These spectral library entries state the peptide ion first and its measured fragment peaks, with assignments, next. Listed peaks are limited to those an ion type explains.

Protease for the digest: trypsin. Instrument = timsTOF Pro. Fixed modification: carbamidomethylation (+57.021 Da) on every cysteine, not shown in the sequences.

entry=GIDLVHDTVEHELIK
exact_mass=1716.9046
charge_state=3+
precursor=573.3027
Product m/z|height|Annotation
286.1377|22|b3
354.1380|19|int HDT
502.3226|24|y4
554.2984|18|y14 3+
601.7986|21|y10-H2O 2+
610.8099|66|y10 2+
611.3127|86|y10 2+ M+1
639.3755|27|y5
660.3426|21|y11 2+
768.4231|43|y6
774.4020|100|y13 2+
851.4178|18|b8
950.4903|19|b9
968.5355|32|y8
1083.5569|32|y9
//
Confidence in the match: very strong